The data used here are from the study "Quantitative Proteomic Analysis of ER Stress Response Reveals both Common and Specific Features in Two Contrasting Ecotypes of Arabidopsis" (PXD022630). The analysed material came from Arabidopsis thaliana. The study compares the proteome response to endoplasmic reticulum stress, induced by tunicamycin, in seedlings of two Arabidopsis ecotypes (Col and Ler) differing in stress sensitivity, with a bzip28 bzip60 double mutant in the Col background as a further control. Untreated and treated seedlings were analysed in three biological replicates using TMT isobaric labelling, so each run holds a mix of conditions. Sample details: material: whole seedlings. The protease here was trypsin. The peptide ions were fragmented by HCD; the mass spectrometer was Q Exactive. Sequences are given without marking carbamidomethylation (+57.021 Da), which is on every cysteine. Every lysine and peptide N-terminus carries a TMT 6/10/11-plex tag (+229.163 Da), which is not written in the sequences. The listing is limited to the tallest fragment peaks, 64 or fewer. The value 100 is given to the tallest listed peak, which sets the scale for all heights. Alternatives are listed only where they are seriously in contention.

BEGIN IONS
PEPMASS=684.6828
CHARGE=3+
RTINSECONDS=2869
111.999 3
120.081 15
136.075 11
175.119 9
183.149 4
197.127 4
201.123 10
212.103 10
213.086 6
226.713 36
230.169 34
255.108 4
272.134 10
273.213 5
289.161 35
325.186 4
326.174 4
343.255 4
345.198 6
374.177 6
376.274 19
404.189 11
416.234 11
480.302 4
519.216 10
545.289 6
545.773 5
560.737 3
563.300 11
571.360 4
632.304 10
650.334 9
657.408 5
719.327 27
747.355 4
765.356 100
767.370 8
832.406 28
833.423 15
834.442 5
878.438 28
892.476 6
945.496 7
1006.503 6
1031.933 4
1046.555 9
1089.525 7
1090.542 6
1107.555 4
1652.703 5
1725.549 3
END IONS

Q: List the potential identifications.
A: DAFSDLQTLISLDDNR (secure, 99%)

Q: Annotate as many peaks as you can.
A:
m/z 120.081: imm F
m/z 175.119: y1
m/z 201.123: internal-IS
m/z 230.169: cleaved tag
m/z 272.134: y2-NH3
m/z 289.161: y2
m/z 345.198: b1
m/z 404.189: y3
m/z 416.234: b2
m/z 519.216: y4
m/z 545.289: b3-H2O
m/z 563.300: b3
m/z 632.304: y5
m/z 650.334: b4
m/z 719.327: y6
m/z 747.355: b5-H2O
m/z 765.356: b5
m/z 832.406: y7
m/z 833.423: y7 isotope
m/z 878.438: b6
m/z 945.496: y8
m/z 1006.503: b7
m/z 1046.555: y9
m/z 1089.525: b8-H2O
m/z 1090.542: b8-NH3
m/z 1107.555: b8

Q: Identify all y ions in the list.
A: y1, y2, y3, y4, y5, y6, y7, y8 and y9.

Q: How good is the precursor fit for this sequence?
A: By calculation the m/z is 684.6864, which means an error of -5.3 ppm.